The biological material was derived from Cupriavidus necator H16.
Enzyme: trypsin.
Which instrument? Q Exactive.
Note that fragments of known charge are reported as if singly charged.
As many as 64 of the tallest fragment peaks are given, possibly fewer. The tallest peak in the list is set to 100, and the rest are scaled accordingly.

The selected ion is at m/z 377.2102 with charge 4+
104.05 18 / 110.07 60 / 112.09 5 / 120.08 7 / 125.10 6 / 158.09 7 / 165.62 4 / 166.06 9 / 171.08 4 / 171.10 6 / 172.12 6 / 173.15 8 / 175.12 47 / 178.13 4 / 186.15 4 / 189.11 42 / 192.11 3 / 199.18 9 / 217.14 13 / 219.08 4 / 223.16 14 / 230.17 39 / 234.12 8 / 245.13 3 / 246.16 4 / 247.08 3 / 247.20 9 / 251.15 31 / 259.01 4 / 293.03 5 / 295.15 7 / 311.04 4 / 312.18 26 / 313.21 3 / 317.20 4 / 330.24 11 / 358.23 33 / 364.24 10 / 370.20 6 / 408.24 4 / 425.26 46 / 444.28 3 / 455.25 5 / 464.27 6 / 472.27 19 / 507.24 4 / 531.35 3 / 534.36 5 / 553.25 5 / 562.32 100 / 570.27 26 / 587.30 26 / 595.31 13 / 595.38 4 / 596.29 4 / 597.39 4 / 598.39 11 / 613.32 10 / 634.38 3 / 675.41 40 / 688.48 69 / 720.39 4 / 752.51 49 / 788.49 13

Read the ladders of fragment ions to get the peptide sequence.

The precursor's neutral mass is 1504.812 Da, given m/z 377.2102 and charge 4+.

y series | from C-terminus | start H2O + H+ (19.018):
y1 175.12: +156.10 = R
y2 312.18: +137.06 = H
y3 425.26: +113.08 = L/I
y4 562.32: +137.06 = H
y5 675.41: +113.09 = L/I
y6 788.49: +113.08 = L/I
From the final y ion to the full peptide (MH+): 717.33 = residues left unassigned

b ions read from the N-terminal end; the starting point is a proton (1.007):
b1 358.23: +357.22 = Q with the terminal +229.16
b2 472.27: +114.04 = N
b3 587.30: +115.03 = D

b 587.30 plus y 788.49 differs from the neutral mass plus two protons by 131.04 = M

The spectrum matches [TMT6plex]-QNDMILHLHR, whose calculated mass is 1504.814 Da. The steps do not tell L from I, so the letters chosen there are not shown by the ladders.

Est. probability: 99%
Labelled peaks: 175.12 (y1 +R); 312.18 (y2 +H); 425.26 (y3 +L); 562.32 (y4 +H); 675.41 (y5 +L); 788.49 (y6 +I); 358.23 (b1 +[TMT6plex]-Q); 472.27 (b2 +N); 587.30 (b3 +D); 158.09 (y1-17); 295.15 (y2-17); 408.24 (y3-17); 455.25 (b2-17); 570.27 (b3-17); 330.24 (a1); 444.28 (a2); 217.14 (int. MI-28); 219.08 (int. DM-28); 223.16 (int. LH-28); 245.13 (int. MI); 247.08 (int. DM); 251.15 (int. LH); 364.24 (int. ILH); 104.05 (M immonium); 110.07 (H immonium); 112.09 (R-17 immonium); 230.17 (tag ion)